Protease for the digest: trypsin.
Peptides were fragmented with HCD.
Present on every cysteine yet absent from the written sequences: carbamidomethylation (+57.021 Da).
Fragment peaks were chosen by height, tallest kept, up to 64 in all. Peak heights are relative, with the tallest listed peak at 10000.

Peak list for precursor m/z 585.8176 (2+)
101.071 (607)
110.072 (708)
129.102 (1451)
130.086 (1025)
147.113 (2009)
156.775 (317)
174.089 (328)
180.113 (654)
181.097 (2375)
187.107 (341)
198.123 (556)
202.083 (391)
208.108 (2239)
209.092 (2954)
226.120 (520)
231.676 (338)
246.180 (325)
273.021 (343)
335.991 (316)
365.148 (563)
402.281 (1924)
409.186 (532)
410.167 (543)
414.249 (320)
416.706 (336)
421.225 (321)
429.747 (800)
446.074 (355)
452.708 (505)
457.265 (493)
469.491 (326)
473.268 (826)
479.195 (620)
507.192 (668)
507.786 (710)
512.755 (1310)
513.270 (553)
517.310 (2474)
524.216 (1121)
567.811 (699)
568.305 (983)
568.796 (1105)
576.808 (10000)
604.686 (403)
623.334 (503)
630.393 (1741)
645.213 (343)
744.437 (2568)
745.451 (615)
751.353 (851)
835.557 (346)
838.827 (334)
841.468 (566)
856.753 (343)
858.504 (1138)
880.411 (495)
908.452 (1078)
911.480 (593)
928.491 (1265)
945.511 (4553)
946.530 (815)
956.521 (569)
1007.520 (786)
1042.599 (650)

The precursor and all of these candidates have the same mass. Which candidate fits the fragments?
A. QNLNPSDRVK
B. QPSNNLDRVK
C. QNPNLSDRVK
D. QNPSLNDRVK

Option B. b and y ions that find a matching peak: 5 for A, 11 for B, 5 for C and 6 for D.

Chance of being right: 0.99
Matched peaks: [(101.07, "a_1"), (129.10, "y_1-H2O"), (130.09, "y_1-NH3"), (147.11, "y_1"), (174.09, "SN-CO internal"), (198.12, "a_2"), (202.08, "SN internal"), (208.11, "b_2-H2O"), (209.09, "b_2-NH3"), (226.12, "b_2"), (246.18, "y_2"), (402.28, "y_3"), (409.19, "b_4-H2O"), (410.17, "b_4-NH3"), (421.23, "y_7-NH3++"), (429.75, "y_7++"), (473.27, "y_8++"), (512.76, "b_9++"), (513.27, "y_9-NH3++"), (517.31, "y_4"), (524.22, "b_5-NH3"), (576.81, "precursor-H2O++"), (630.39, "y_5"), (744.44, "y_6"), (841.47, "y_7-NH3"), (928.49, "y_8-NH3"), (945.51, "y_8")]